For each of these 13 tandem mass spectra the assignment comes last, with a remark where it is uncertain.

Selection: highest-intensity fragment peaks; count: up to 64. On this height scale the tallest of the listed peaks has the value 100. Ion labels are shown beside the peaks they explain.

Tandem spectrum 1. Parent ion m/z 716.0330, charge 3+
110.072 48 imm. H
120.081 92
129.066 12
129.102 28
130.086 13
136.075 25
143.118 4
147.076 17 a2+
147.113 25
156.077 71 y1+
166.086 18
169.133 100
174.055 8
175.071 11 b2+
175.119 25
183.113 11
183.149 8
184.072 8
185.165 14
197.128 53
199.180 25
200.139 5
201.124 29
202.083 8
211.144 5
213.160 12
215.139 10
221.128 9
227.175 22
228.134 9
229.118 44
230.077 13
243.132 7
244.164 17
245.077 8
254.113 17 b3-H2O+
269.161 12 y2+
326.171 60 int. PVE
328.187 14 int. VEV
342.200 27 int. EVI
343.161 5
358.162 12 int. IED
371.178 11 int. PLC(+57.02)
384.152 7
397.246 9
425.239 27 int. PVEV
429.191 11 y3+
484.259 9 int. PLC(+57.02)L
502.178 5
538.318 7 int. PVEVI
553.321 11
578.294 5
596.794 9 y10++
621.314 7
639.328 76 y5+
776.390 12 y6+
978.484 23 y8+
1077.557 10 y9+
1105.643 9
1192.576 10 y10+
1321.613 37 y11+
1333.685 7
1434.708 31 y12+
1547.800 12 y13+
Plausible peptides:
  SSPVEVIIEDVTTHPLC(+57.02)LH, probability 0.99
Error: -0.2 ppm | Protein: SFRICE_007005 (SFRICE_007005, A0A2H1WK67) | Organism: Spodoptera frugiperda | Cleavage: one end was not made by the enzyme | Order taken from the database: P3-V6, P15-L16

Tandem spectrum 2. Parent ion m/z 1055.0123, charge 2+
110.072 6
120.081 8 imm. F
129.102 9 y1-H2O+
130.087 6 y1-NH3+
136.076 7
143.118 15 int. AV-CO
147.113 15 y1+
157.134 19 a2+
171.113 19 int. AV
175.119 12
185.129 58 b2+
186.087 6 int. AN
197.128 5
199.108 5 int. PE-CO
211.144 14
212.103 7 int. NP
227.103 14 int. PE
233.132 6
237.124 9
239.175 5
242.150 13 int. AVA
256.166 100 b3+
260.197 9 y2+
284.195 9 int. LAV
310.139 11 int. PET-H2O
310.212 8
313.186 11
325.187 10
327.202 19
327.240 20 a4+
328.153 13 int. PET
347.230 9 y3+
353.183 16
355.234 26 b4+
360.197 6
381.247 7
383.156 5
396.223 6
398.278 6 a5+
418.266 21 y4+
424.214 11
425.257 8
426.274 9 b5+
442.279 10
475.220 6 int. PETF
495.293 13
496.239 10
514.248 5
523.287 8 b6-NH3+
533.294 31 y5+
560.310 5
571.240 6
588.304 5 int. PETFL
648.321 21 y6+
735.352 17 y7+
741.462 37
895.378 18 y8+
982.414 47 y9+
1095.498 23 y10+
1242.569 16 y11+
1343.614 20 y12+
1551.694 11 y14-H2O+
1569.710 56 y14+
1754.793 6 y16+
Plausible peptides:
  ALAVANPETFLSC(+57.02)SN(+0.98)DASIK, probability 0.99
Error: +0.2 ppm | Order taken from the database: A1-L2, P7-E8

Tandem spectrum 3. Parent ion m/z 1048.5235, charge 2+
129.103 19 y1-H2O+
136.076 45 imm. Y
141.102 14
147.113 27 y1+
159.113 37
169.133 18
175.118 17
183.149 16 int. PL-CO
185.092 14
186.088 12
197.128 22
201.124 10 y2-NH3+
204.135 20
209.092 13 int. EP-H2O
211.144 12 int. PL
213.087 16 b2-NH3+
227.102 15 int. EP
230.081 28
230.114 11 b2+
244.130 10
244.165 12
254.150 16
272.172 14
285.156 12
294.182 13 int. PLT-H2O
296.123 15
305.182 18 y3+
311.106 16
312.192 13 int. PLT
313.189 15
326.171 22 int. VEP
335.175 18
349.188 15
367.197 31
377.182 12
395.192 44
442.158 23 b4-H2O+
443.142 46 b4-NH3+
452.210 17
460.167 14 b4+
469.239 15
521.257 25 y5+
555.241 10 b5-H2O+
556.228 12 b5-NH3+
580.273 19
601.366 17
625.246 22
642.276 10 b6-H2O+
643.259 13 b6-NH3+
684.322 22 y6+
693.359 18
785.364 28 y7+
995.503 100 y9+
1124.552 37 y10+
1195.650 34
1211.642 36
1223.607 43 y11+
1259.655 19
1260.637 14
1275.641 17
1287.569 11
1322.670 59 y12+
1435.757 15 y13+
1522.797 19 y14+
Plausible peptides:
  QTDDLSLVVEPLTYSESAK isolated at M+1, probability 0.99
Order taken from the database: Q1-T2, P11-L12, S15-E16, S17-A18

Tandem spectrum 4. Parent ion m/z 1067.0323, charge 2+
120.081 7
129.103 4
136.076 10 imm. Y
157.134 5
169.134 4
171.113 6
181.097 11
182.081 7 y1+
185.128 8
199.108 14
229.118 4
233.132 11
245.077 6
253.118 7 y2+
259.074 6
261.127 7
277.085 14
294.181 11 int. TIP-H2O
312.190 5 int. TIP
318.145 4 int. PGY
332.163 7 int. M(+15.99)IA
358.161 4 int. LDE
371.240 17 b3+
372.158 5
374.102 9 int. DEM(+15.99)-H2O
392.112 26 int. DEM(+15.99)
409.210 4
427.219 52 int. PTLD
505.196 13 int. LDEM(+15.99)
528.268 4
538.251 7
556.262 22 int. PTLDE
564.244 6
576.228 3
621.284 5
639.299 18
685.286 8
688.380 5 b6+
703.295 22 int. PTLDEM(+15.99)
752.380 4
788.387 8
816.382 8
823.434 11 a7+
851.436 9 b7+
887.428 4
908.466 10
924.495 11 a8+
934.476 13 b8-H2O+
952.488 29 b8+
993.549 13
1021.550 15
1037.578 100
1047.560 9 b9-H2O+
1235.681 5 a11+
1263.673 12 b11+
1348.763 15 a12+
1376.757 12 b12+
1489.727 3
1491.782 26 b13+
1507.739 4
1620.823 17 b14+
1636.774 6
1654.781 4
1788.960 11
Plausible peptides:
  LTRPGYYTIPTLDEM(+15.99)IAY, probability 0.99
Error: +0.0 ppm | Protein: Nuclear pore complex protein Nup98-Nup96 (LOC118280944, A0A9R0F2A6) | Organism: Spodoptera frugiperda | Cleavage: one end was not made by the enzyme | Order taken from the database: L1-R3, P4-Y6, I9-T11, M15-I16

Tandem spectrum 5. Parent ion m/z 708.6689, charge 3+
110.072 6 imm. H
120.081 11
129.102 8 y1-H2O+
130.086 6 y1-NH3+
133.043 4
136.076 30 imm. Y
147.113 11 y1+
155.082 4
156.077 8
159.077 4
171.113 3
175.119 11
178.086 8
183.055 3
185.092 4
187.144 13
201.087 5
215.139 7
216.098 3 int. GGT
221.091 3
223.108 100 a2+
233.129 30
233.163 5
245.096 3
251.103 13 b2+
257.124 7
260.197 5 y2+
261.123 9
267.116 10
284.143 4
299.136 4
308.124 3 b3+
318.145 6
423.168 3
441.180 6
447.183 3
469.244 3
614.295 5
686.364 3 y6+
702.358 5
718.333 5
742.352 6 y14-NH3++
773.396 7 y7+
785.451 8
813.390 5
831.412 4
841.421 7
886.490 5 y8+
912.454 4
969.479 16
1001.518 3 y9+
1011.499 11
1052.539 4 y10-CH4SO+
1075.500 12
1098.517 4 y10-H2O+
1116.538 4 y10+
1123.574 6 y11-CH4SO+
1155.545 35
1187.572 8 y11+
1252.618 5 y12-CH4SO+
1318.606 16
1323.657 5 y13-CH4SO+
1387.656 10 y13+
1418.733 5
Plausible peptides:
  SYGGTTGLAEADDISHM(+15.99)AAIK, probability 0.98
Error: +0.4 ppm | Protein: Cytochrome c oxidase assembly protein COX11, mitochondrial (LOC118272908, A0A2H1V4J2) | Organism: Spodoptera frugiperda | Cleavage: one end was not made by the enzyme | Order taken from the database: S1-Y2, G4-L8, A9-E10, H16-A19

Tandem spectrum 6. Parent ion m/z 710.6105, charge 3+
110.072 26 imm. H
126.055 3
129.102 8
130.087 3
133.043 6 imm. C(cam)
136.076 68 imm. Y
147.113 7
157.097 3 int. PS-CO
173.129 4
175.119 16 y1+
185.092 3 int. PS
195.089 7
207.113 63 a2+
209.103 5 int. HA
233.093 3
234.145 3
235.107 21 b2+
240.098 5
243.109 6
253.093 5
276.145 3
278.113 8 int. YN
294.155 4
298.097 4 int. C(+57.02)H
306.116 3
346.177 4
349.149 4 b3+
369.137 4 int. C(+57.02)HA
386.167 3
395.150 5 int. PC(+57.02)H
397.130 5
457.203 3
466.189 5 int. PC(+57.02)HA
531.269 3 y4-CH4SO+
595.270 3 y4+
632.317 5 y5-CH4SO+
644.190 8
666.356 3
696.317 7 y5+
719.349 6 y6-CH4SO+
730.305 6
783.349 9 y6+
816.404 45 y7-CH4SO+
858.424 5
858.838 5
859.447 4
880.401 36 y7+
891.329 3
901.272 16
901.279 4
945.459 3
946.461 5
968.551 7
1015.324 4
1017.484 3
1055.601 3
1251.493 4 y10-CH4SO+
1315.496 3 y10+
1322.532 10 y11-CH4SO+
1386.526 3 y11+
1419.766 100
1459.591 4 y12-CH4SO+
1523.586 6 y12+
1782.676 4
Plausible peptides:
  AYNPC(+57.02)HAC(+57.02)C(+57.02)DPSTC(+57.02)M(+15.99)LR isolated at M+1, probability 0.99
Protein: Disintegrin and metalloproteinase domain-containing protein 12 isoform X1 (LOC118270259, A0A9R0EXR1) | Organism: Spodoptera frugiperda | Order taken from the database: A1-Y2, P4-C5, C8-D10, C14-L16

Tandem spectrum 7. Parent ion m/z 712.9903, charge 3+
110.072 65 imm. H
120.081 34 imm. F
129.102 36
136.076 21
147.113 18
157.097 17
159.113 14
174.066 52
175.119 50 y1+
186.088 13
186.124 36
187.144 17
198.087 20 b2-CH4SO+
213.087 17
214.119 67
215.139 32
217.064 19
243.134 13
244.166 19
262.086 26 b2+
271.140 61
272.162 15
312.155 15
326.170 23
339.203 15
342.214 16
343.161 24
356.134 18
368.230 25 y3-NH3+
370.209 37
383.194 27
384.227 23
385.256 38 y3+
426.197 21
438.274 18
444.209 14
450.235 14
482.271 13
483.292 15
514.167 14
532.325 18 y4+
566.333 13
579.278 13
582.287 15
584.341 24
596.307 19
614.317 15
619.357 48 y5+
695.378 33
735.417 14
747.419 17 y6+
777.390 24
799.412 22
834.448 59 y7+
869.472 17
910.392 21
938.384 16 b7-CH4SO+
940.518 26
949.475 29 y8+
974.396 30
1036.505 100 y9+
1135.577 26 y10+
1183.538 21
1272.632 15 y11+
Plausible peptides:
  M(+15.99)NTFHW(+31.99)HVSDSQSFPLR, probability 0.85
Error: +0.3 ppm | Order taken from the database: M1-N2, T3-W6, P15-L16

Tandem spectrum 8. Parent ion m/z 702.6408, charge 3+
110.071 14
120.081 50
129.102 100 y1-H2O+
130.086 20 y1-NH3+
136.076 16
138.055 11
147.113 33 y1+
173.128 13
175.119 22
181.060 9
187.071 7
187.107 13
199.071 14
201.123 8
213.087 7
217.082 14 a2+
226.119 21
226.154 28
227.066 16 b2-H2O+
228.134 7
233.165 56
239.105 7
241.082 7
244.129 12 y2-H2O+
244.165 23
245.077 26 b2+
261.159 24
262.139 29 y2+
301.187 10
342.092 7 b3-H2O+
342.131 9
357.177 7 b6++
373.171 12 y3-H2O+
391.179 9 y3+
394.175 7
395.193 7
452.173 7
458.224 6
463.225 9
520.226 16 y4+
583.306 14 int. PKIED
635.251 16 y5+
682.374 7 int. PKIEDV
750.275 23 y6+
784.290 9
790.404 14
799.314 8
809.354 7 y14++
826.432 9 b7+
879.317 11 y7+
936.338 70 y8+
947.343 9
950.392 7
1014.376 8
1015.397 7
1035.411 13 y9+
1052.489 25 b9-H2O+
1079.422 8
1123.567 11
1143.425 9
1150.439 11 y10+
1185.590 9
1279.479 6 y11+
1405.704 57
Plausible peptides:
  EDDKPKIEDVGEDDEEDK isolated at M+1, probability 0.99
Order taken from the database: E1-D2, D3-K4, P5-K6

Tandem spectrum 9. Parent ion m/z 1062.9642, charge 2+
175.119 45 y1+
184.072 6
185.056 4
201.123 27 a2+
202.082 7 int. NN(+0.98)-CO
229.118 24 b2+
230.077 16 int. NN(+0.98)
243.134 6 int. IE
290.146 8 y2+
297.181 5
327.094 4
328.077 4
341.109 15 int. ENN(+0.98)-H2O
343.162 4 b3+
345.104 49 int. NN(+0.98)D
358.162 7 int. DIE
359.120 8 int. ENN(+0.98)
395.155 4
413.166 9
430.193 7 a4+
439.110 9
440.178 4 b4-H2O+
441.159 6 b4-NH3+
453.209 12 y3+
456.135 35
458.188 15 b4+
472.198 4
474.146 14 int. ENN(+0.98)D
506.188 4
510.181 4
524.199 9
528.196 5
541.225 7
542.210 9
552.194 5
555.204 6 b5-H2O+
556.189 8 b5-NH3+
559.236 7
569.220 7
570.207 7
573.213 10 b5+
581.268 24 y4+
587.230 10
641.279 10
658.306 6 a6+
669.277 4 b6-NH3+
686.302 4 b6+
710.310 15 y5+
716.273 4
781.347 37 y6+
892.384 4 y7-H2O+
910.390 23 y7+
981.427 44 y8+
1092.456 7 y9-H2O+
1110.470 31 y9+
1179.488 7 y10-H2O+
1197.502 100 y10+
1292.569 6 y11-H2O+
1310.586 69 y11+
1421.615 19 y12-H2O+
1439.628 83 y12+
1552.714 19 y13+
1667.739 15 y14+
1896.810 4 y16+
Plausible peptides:
  VENN(+0.98)DIELSEAEAEQYDR, probability 0.95
Error: +0.4 ppm | Protein: SUMO-activating enzyme subunit 1 (LOC118265833, A0A2H1WYD2) | Organism: Spodoptera frugiperda | Order taken from the database: V1-E2

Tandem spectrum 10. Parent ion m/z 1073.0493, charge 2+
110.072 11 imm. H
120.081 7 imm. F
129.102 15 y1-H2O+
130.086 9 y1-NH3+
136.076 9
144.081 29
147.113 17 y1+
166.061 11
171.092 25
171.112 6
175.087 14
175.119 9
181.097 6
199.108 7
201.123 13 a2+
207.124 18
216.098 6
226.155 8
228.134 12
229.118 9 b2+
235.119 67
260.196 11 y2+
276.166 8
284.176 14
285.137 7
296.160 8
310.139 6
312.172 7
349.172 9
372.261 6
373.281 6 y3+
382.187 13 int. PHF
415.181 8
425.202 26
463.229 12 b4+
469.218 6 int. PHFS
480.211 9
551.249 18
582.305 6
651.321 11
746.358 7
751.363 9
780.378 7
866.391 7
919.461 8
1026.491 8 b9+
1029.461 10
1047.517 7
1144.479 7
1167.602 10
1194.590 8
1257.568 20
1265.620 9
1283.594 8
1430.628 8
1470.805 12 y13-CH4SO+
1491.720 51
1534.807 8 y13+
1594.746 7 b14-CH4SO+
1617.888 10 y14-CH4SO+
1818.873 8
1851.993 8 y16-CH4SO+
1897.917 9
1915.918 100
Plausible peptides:
  DIPHFSSLELEDQM(+15.99)LLIK isolated at M+1, probability 0.90
Order taken from the database: D1-I2, P3-H4, S6-E9, L10-L15

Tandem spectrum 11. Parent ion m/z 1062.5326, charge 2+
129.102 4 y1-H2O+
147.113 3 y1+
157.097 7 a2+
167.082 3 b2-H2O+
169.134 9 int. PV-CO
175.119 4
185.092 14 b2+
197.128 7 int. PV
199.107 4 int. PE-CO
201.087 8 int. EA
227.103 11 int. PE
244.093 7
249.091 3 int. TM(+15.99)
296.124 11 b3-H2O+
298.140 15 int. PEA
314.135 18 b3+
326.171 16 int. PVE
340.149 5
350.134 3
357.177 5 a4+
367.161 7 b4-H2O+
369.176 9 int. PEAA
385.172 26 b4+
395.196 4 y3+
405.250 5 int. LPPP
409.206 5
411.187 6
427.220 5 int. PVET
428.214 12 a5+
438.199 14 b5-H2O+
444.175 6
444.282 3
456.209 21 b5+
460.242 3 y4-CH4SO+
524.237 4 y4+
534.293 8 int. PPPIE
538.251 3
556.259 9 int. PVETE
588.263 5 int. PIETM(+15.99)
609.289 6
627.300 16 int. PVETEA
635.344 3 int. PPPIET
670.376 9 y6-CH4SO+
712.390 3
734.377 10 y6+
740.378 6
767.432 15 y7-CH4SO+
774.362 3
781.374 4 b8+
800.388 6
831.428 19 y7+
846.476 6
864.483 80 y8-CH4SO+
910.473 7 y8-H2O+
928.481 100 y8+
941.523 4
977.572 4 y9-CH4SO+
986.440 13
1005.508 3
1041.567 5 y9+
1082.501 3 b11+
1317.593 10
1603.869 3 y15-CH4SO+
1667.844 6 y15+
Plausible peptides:
  SPEAAPVETEALPPPIETM(+15.99)K isolated at M+1, probability 0.99
Order taken from the database: S1-P2, P6-E8, T9-A11, P15-I16, T18-M19

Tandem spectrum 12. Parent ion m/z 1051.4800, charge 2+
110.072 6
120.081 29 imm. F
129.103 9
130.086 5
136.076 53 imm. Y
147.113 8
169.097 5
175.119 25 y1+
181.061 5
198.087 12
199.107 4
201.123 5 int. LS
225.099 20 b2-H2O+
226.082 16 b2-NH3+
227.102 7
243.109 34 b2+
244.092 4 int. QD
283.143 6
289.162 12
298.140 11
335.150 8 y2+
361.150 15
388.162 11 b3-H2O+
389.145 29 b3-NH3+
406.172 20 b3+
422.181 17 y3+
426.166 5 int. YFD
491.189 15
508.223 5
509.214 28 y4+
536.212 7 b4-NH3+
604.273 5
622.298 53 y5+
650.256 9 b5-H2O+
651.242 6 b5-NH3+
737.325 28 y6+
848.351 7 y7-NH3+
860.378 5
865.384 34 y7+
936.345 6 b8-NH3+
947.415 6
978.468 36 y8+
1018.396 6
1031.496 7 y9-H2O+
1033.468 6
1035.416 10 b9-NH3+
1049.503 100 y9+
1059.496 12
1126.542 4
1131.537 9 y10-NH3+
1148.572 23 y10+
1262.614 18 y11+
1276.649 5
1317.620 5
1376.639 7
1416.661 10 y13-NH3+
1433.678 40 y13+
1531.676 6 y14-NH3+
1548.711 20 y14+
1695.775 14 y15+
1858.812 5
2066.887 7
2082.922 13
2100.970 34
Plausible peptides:
  QNYFDGNNVALQDLSSC(+57.02)R isolated at M+1, probability 0.99
Order taken from the database: Q1-N2, G6-N7

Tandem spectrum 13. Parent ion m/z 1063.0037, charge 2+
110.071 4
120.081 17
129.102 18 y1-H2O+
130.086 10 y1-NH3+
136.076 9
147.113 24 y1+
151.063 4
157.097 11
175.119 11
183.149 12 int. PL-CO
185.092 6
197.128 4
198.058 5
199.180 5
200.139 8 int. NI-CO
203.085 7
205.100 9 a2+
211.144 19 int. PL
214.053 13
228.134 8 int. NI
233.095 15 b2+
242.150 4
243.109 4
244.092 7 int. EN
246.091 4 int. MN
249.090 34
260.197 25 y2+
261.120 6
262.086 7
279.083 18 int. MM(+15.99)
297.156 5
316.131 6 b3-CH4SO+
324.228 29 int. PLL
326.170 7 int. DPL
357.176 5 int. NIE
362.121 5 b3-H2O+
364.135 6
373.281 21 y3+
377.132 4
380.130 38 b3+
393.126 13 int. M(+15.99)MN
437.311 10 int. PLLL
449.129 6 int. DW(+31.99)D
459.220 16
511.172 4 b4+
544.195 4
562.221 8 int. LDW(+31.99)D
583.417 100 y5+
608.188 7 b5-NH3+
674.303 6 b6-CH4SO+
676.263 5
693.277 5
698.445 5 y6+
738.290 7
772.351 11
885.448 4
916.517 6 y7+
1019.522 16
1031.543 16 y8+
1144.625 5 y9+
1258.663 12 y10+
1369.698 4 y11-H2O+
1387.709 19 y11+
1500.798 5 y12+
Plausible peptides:
  TMM(+15.99)MNIENLDW(+31.99)DPLLLK, probability 0.45
  TM(+15.99)MMNIENLDW(+31.99)DPLLLK, probability 0.40
  TMMM(+15.99)NIENLDW(+31.99)DPLLLK, probability 0.05
The fragments leave the site open.

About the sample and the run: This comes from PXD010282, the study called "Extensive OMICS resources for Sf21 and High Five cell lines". Species listed for the study: Spodoptera frugiperda and Trichoplusia ni. The sample was digested using trypsin. These are deconvoluted peaks, so an ion of higher charge, the precursor included, can appear at its 1+ m/z.